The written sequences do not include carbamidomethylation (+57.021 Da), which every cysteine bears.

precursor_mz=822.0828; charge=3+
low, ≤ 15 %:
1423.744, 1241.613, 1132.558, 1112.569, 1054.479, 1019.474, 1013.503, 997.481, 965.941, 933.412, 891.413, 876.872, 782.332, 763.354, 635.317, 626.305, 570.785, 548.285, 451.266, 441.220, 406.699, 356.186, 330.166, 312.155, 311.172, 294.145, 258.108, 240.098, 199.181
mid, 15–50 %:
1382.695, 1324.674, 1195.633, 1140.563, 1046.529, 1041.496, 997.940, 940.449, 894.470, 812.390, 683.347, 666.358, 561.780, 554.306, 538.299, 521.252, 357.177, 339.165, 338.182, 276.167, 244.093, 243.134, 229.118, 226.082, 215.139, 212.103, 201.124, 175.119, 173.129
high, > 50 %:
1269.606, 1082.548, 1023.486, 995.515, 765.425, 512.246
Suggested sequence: (+27.99)-RQQLEEQTVELSTEVQSLYR
Match confidence: medium, 80%
Identified fragments: 175.119 -> y1 +R, 338.182 -> y2 +Y, 451.266 -> y3 +L, 538.299 -> y4 +S, 666.358 -> y5 +Q, 765.425 -> y6 +V, 894.470 -> y7 +E, 995.515 -> y8 +T, 1082.548 -> y9 +S, 1195.633 -> y10 +L, 1324.674 -> y11 +E, 1423.744 -> y12 +V, 441.220 -> b3 +(+27.99)-RQQ, 554.306 -> b4 +L, 683.347 -> b5 +E, 812.390 -> b6 +E, 406.699 -> b6++, 940.449 -> b7 +Q, 1041.496 -> b8 +T, 521.252 -> b8++, 1140.563 -> b9 +V, 570.785 -> b9++, 1269.606 -> b10 +E, 1382.695 -> b11 +L, 1023.486 -> b8-H2O, 512.246 -> b8-H2O++, 561.780 -> b9-H2O++, 626.305 -> b10-H2O++, 1013.503 -> a8, 1112.569 -> a9, 1241.613 -> a10, 173.129 -> internal TV-CO, 201.124 -> internal TV, 215.139 -> internal LE-CO, 229.118 -> internal VE, 240.098 -> internal EQ-H2O, 243.134 -> internal LE, 258.108 -> internal EQ, 312.155 -> internal TVE-H2O, 330.166 -> internal TVE, 339.165 -> internal EVQ-H2O, 357.177 -> internal EVQ

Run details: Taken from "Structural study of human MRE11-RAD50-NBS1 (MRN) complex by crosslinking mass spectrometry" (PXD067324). Sample: Homo sapiens. Recorded for this sample: material: purified recombinant MRN complex with ATM and DNA; strain: Expi293F (expression host); treatment: BS3 crosslinking with 80 bp dsDNA, ATP and ATM; extract: in-gel trypsin digest. For digestion, trypsin was used. Run on Orbitrap Exploris 480. Fragments with a clear isotope pattern were recalculated as singly charged ions.